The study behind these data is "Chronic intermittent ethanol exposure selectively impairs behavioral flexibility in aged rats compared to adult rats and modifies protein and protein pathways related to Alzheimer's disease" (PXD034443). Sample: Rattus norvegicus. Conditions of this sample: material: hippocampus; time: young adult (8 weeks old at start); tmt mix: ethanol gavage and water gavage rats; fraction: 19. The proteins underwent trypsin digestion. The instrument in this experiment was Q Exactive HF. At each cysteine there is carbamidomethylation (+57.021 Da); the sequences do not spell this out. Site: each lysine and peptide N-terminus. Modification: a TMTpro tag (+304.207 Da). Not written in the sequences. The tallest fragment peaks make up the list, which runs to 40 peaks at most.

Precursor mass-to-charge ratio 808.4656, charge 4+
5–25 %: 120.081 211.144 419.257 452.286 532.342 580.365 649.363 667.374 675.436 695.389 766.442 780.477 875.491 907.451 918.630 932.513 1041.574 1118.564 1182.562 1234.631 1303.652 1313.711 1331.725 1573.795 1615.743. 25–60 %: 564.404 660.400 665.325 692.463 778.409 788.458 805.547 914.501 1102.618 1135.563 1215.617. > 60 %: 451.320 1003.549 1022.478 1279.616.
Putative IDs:
- NLQQSGAVQTMEPLIQAAQLLQLK: 99%
Formula: C130[13C]14H246N34[15N]4O42S
Calculated monoisotopic mass: 3229.8354 Da
Error: -0.6 ppm
Protein match: Unconventional myosin-Vb (Myo5b, P70569)
Protein positions: 1725-1748
Organism: Rattus norvegicus
Peak annotations: 451.320 is y1, 1003.549 is b7, 564.404 is y2, 660.400 is b3, 1102.618 is b8, 914.501 is b6-18, 692.463 is y3, 788.458 is b4, 805.547 is y4, 932.513 is b6, 875.491 is b5, 918.630 is y5, 1331.725 is b10, 452.286 is internal PLIQ, 532.342 is b2, 1573.795 is b12-18, 1313.711 is b10-18, 675.436 is y3-17, 419.257 is b1, 211.144 is internal PL
Probable second peptide in the scan: AECLEDLVSFIIEEPPQDM[+15.9949]DEK [z=4] - 580.365 is y2, 665.325 is b3, 695.389 is y3, 778.409 is b4, 907.451 is b5, 1022.478 is b6, 1135.563 is b7, 1182.562 is y7, 1234.631 is b8, 1279.616 is y8